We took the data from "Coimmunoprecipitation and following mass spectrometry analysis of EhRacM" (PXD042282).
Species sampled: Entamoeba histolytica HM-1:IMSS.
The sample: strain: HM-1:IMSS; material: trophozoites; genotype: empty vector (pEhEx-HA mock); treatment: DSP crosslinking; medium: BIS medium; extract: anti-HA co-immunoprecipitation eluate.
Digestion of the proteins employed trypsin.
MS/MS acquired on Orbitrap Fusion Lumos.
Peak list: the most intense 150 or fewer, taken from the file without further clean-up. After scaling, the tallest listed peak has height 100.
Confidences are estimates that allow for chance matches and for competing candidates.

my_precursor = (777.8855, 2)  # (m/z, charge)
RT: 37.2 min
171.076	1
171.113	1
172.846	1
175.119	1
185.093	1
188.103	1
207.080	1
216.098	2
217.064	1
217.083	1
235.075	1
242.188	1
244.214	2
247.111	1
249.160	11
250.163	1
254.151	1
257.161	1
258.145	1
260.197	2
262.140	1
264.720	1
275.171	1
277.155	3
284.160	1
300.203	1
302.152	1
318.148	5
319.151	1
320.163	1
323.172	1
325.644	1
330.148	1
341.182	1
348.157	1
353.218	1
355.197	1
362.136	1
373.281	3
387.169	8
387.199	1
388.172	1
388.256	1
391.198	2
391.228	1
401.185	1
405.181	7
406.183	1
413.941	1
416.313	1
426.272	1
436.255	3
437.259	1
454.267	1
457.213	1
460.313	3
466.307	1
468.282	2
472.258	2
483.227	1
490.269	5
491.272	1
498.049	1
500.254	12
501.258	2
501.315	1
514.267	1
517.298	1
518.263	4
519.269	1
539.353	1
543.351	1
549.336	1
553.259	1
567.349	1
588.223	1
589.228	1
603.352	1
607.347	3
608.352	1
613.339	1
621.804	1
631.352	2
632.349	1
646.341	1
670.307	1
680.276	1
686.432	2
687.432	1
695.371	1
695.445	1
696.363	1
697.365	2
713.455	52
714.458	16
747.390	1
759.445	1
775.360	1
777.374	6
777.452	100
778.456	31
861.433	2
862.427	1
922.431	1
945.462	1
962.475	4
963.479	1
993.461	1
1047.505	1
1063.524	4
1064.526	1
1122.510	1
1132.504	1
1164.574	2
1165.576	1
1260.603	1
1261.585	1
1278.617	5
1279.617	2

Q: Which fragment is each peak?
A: [(275.171, "y2"), (388.256, "y3"), (517.298, "y4"), (646.341, "y5"), (747.390, "y6"), (861.433, "y7"), (962.475, "y8"), (1063.524, "y9"), (1164.574, "y10"), (1278.617, "y11"), (277.155, "b2"), (391.198, "b3"), (257.161, "y2-H2O"), (258.145, "y2-NH3"), (1260.603, "y11-H2O"), (1261.585, "y11-NH3"), (249.160, "a2"), (250.163, "a2 M+1"), (963.479, "y8 M+1"), (1064.526, "y9 M+1"), (1165.576, "y10 M+1"), (1279.617, "y11 M+1")]

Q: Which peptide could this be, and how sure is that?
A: {"YINTTTNTEEIQK": "99%"}

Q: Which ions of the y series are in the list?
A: y2, y3, y4, y5, y6, y7, y8, y9, y10 and y11.

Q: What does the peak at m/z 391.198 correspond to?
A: m/z 391.198 is assigned as b3, that is, the first 3 residues (YIN), charge 1+.

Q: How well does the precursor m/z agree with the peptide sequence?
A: The error is -0.6 ppm relative to the theoretical m/z of 777.8859.